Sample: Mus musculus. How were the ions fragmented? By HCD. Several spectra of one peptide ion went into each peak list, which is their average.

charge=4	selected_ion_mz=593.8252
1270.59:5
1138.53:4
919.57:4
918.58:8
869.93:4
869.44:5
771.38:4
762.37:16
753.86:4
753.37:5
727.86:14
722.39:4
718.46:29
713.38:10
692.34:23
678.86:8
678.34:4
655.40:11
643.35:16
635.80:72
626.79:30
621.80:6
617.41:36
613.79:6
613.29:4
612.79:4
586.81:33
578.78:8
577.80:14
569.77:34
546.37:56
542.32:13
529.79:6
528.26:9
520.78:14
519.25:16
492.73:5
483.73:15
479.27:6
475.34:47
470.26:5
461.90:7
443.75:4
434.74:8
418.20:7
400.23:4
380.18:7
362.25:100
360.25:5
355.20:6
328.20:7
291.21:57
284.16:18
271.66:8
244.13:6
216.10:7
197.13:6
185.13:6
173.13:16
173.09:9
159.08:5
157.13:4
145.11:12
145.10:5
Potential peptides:
  [iTRAQ4plex]-RS[Phospho]ATISGSATNLASLTAALAK[iTRAQ4plex]: 0.55
  [iTRAQ4plex]-RSAT[Phospho]ISGSATNLASLTAALAK[iTRAQ4plex]: 0.45
The site of the modification is ambiguous.
Peak identities, assuming the first:
ion	m/z
AT-CO internal	145.10
tag ion	145.11
LA-CO internal	157.13
SA internal	159.08
AT internal	173.09
LA internal	185.13
TN internal	216.10
TAA internal	244.13
b_4-H3PO4 2+	271.66
y_1	291.21
b_5-H3PO4 2+	328.20
y_2	362.25
b_7-H3PO4 2+	400.23
b_8-H3PO4 2+	443.75
y_3	475.34
b_9-H3PO4 2+	479.27
b_8-H2O 2+	483.73
b_8 2+	492.73
b_9-H2O 2+	519.25
b_9 2+	528.26
b_10-H3PO4 2+	529.79
b_4-H3PO4	542.32
y_4	546.37
b_10-H2O 2+	569.77
b_10 2+	578.78
b_11-H3PO4 2+	586.81
y_5	617.41
b_11-H2O 2+	626.79
b_11 2+	635.80
b_12-H3PO4 2+	643.35
b_5-H3PO4	655.40
b_13-H3PO4 2+	678.86
b_12 2+	692.34
y_6	718.46
b_14-H3PO4 2+	722.39
b_13 2+	727.86
b_5	753.37
b_14-H2O 2+	762.37
b_14 2+	771.38
b_16-H2O 2+	869.44
b_16-NH3 2+	869.93
y_8	918.58
y_8 isotope	919.57
b_10-H2O	1138.53
b_11	1270.59